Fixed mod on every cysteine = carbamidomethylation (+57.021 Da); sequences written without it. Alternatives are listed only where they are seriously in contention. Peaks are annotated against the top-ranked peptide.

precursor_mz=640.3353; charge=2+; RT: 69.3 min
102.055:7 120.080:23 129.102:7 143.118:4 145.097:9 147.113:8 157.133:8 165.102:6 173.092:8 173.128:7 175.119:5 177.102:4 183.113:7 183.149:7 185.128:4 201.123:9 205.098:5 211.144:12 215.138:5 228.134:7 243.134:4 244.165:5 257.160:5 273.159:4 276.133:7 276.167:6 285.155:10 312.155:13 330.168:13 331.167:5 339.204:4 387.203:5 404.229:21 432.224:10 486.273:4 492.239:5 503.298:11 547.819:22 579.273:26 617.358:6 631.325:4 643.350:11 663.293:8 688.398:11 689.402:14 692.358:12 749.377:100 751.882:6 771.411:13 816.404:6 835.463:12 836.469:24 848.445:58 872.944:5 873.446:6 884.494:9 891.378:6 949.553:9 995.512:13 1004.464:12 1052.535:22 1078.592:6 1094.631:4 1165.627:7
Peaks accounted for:
- 175.12: y1 +R
- 276.17: y2 +T
- 492.24: y4 +SE
- 579.27: y5 +S
- 692.36: y6 +I
- 749.38: y7 +G
- 848.45: y8 +V
- 995.51: y9 +F
- 1052.54: y10 +G
- 1165.63: y11 +L
- 228.13: b3 +GGL
- 285.16: b4 +G
- 432.22: b5 +F
- 387.20: y3-H2O
- 257.16: a4
- 404.23: a5
- 631.33: p-H2O²⁺
- 177.10: int. GF-CO
- 205.10: int. GF
- 102.06: imm(E)
- 120.08: imm(F)
Rank 1: GGLGFVGISSETR 0.99
Modified residues: none
Molecular formula: C55H90N16O19
Theoretical neutral mass: 1278.6568 Da
Error: -0.6 ppm
Matched intensity: 49%
Residues the ladder does not order: S10-E11
Likely also present: LSELFATQQLK (2+), giving y1 147.11, b2 201.12, b3 330.17, y5 617.36, y6 688.40, y7 835.46

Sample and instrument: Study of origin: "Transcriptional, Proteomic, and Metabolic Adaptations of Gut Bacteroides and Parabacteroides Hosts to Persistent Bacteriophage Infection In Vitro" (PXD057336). The proteins underwent trypsin digestion. Mass spectrometer: Orbitrap Exploris 480. Fragmentation method: HCD.